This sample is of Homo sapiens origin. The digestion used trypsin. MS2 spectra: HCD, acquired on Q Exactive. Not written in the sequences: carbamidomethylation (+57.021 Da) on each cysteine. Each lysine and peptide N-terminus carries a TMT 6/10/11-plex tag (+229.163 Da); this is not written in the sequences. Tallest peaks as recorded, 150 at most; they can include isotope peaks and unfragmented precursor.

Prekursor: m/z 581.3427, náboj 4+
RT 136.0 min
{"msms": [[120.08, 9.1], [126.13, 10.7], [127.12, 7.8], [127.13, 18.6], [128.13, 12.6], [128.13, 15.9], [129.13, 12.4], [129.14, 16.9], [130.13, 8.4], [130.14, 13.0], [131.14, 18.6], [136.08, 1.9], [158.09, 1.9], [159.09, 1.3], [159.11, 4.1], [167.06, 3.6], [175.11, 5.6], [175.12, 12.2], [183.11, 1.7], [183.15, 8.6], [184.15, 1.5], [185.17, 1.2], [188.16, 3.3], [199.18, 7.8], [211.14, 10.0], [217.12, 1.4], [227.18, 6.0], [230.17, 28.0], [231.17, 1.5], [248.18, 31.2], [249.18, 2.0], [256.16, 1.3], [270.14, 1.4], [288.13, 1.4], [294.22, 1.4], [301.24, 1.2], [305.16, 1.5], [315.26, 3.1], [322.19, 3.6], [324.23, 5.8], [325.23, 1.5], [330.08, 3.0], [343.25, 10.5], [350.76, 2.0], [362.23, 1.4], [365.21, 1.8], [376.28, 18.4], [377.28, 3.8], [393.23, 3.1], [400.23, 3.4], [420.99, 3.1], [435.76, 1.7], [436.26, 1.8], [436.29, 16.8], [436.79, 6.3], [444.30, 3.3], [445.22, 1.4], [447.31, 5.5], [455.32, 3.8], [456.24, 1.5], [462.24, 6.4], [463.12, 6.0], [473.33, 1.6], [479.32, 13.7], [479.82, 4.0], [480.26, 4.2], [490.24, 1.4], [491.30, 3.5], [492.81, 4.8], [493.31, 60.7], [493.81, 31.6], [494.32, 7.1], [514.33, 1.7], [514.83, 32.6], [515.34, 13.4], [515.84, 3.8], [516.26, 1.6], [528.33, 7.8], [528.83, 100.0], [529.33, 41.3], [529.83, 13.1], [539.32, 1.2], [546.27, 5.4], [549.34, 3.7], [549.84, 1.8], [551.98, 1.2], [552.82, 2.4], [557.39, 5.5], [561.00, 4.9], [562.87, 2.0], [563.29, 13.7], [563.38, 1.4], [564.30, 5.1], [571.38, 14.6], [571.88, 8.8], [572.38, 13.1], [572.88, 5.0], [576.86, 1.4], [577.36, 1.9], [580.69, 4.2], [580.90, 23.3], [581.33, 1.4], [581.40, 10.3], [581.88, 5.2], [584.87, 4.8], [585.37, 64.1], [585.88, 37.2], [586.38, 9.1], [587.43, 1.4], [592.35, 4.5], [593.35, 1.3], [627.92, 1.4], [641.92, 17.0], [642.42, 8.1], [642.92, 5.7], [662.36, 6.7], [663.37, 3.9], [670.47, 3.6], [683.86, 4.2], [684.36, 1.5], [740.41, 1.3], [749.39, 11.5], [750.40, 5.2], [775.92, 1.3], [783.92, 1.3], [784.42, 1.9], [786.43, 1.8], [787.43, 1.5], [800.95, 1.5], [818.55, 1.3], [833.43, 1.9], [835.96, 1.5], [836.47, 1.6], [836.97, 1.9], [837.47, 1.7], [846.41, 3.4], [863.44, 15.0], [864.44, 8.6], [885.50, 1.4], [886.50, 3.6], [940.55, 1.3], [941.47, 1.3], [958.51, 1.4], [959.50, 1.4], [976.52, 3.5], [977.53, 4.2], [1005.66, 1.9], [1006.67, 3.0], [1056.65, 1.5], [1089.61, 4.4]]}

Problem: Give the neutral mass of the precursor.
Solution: 2321.342 Da, calculated as (m/z − 1.00728) × 4.

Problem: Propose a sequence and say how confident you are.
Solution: KLGNNALLLNSVM[Oxidation]SAFR (strong, 90%)

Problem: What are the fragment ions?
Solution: Imm-F (120.08), reporter ion (126.13), reporter ion (127.12), reporter ion (127.13), reporter ion (128.13), reporter ion (128.13), reporter ion (129.13), reporter ion (129.14), reporter ion (130.13), reporter ion (130.14), reporter ion (131.14), y(1)-NH3 (158.09), y(1) (175.12), internal-LL-CO (199.18), internal-LL (227.18), intact tag (230.17), intact tag 13C (231.17), b(1)(2+) (294.22), y(2)-NH3 (305.16), y(2) (322.19), b(2)(2+) (350.76), y(3) (393.23), b(4)(2+) (436.29), b(4)(2+) 13C (436.79), y(4)-H2O (462.24), y(4) (480.26), b(5)(2+) (493.31), b(5)(2+) 13C (493.81), b(5)(2+) 13C2 (494.32), b(6)(2+) (528.83), b(6)(2+) 13C (529.33), b(6)(2+) 13C2 (529.83), y(5)-CH4SO (563.29), y(5)-CH4SO 13C (564.30), b(7)-NH3(2+) (576.86), b(7)-NH3(2+) 13C (577.36), b(7)(2+) (585.37), b(7)(2+) 13C (585.88), b(7)(2+) 13C2 (586.38), b(1) (587.43), b(8)(2+) (641.92), b(8)(2+) 13C (642.42), b(8)(2+) 13C2 (642.92), y(6)-CH4SO (662.36), y(6)-CH4SO 13C (663.37), y(7)-CH4SO (749.39), y(7)-CH4SO 13C (750.40), y(8)-CH4SO (863.44), y(8)-CH4SO 13C (864.44), y(9)-CH4SO (976.52), y(9)-CH4SO 13C (977.53), b(6) (1056.65), y(10)-CH4SO (1089.61)

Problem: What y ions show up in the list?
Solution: y1, y2, y3 and y4.